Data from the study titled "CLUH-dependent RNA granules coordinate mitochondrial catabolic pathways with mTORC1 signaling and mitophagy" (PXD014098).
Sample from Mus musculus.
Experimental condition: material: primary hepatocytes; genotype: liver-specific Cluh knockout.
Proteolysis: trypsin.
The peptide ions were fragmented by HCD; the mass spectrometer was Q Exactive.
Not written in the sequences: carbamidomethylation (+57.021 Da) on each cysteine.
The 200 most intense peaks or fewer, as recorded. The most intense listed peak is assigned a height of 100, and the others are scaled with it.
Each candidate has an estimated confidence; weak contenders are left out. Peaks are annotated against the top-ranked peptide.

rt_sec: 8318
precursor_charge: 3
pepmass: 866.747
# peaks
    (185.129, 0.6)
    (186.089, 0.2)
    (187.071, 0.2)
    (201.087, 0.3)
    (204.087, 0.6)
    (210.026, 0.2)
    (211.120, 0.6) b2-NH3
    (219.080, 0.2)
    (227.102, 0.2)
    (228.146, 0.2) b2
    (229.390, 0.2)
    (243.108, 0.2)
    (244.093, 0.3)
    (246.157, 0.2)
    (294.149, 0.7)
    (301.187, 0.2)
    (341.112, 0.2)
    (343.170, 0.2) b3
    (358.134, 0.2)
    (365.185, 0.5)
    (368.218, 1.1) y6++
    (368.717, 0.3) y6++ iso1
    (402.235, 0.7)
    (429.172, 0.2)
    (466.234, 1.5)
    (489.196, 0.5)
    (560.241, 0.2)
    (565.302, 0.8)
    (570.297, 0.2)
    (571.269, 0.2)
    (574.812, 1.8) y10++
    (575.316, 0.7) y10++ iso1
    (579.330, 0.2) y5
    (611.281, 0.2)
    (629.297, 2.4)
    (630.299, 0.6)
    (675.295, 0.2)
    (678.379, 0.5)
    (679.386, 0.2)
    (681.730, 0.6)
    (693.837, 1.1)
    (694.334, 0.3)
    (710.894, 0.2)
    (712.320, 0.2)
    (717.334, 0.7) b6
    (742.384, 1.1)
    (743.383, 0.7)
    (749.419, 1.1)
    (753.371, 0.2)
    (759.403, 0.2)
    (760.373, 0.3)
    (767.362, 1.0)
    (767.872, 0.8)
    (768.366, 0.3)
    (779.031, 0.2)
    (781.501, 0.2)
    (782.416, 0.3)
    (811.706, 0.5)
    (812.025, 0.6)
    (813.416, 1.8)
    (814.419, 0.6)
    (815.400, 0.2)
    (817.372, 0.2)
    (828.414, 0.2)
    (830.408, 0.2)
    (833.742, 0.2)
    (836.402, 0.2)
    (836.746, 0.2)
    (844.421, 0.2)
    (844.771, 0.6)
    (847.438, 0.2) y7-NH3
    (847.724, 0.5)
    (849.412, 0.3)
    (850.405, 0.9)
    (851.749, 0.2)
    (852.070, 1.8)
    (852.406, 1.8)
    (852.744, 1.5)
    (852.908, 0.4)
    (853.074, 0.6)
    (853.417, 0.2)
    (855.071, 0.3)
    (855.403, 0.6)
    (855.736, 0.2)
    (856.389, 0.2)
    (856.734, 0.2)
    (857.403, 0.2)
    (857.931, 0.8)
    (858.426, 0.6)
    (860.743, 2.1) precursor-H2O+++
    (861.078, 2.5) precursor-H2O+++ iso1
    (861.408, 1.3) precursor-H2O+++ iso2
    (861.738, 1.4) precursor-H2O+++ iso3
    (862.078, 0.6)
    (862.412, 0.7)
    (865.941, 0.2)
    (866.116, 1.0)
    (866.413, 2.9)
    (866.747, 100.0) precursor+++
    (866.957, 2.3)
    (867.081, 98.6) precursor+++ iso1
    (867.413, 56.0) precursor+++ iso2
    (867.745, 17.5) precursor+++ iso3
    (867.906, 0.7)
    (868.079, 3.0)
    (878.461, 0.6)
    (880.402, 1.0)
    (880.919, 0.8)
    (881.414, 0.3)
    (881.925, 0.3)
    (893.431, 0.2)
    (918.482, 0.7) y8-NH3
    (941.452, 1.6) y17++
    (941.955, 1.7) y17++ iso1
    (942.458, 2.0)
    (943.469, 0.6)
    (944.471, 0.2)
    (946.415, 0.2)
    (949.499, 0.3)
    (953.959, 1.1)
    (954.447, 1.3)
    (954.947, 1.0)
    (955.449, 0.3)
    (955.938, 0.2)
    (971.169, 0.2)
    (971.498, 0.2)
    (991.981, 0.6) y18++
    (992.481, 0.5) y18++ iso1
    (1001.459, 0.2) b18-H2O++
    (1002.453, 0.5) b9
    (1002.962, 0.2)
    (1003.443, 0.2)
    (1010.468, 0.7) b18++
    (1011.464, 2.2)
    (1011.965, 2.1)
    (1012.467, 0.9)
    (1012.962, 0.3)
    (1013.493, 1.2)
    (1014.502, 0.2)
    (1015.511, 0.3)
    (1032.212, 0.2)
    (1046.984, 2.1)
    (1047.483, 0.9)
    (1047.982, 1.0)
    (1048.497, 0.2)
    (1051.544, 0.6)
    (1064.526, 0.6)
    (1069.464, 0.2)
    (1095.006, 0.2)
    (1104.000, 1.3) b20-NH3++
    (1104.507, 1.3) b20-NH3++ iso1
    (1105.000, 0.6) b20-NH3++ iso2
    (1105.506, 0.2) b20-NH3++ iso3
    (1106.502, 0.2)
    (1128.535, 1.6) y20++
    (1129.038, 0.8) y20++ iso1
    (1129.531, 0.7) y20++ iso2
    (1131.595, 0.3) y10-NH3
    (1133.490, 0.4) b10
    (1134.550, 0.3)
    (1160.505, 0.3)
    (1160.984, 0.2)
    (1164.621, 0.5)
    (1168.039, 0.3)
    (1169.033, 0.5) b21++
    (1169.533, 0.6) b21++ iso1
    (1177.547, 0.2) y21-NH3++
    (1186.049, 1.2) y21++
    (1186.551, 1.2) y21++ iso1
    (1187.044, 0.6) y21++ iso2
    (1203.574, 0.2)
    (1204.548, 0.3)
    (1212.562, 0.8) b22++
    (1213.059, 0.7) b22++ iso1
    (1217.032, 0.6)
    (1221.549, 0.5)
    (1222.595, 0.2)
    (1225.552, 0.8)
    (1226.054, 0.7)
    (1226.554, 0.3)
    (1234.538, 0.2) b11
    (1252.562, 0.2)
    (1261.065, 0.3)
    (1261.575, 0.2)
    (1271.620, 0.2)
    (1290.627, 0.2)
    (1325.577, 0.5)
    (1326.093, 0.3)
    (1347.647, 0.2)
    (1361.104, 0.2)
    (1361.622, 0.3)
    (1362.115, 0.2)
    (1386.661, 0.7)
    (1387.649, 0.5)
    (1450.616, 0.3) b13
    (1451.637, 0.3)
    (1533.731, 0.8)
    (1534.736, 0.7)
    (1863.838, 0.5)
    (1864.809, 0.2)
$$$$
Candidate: ARDCLTPMGMTSENVAERFGISR, probability 0.99
Modified residues: only the fixed ones | Calculated mass: 2597.2149 Da | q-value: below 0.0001 | From protein: 3-ketoacyl-CoA thiolase A, peroxisomal (Acaa1a, Q921H8) | Protein positions: 174-196 | Species: Mus musculus | Residues whose order the peaks leave open: A1-R2, C4-L5, P7-G9, S12-E13, N14-E17, F19-I21
Further peaks fit a co-eluting peptide: IAQGAMYRGSVHDFPEFDANQDAEALYTAM[Oxidation]K, 4+, precursor 866.40. Ions: 185.129: b2 | 294.149: y2 | 365.185: y3 | 466.234: y4 | 629.297: y5 | 742.384: y6 | 813.416: y7 | 942.458: y8 | 1013.493: y9 | 1386.661: b13 | 1533.731: b14